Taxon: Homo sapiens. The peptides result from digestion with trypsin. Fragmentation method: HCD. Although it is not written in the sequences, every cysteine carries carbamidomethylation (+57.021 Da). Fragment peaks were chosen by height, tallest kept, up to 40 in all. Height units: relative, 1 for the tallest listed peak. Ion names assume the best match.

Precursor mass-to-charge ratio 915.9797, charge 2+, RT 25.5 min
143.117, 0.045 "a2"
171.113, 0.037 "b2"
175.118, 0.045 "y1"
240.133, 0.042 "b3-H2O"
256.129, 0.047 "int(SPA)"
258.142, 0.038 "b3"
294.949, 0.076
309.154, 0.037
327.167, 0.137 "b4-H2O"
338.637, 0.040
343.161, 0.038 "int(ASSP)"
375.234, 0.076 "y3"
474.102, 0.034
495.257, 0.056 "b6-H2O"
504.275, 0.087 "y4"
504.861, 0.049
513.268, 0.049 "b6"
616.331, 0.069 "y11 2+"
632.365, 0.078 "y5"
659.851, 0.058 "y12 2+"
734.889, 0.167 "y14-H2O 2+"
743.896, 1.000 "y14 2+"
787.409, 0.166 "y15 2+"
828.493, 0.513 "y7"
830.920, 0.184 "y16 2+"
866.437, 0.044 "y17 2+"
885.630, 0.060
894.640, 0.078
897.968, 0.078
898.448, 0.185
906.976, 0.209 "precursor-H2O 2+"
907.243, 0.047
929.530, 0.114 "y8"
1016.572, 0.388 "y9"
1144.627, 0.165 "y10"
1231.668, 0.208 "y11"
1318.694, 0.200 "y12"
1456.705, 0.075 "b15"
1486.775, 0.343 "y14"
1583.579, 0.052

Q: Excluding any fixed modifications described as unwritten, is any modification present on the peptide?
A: No, there is none to report.

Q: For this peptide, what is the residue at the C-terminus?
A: R, arginine.

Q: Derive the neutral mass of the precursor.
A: By the relation M = (m/z − 1.00728) × 2, M is 1829.945 Da.

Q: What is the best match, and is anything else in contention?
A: VASSPASSQSTPVKETVR, 0.99

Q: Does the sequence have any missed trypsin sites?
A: Yes, 1: after K14.

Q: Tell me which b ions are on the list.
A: b2, b3, b6 and b15.

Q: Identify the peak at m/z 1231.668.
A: Assignment for m/z 1231.668: y11, i.e. the last 11 residues (SQSTPVKETVR), charge 1+.